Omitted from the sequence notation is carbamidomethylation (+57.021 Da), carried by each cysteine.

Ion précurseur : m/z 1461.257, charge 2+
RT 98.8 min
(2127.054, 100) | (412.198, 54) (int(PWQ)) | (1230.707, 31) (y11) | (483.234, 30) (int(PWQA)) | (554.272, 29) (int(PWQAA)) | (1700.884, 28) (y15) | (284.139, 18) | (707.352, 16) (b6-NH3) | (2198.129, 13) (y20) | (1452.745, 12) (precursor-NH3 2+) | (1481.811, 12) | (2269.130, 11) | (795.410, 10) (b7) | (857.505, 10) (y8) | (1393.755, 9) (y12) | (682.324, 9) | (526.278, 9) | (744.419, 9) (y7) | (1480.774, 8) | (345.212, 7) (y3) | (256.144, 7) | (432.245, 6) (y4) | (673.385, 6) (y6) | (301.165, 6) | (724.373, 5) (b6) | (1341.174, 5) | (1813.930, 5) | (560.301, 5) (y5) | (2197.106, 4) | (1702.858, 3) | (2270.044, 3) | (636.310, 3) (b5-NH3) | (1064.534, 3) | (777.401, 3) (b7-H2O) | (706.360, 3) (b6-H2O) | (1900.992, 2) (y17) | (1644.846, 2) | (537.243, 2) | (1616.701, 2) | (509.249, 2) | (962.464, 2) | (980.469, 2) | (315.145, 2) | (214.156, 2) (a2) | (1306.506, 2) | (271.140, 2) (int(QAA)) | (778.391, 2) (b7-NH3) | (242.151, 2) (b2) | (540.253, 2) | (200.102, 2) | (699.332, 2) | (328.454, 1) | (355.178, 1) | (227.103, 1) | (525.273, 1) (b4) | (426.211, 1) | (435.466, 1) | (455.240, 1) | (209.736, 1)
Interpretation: QIPWQAAPESIGYSYPYILALQSPTK
Assignment confidence: 99%
Alternatives: -
Modifications: none; Elemental formula: C138H205N31O39; Theoretical neutral mass: 2920.5011 Da; Explained intensity: 56%; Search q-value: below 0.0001; Observed mass: 2920.499 Da

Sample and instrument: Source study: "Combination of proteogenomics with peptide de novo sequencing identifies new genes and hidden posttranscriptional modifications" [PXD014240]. Derived from Sordaria macrospora. Sample details: strain: R19027 (wild type); genotype: wild type; genome: PRJNA391581; material: mycelium; time: 7 days; medium: BMM liquid medium; method: trypsin digestion, pH 8. Proteolysis: trypsin.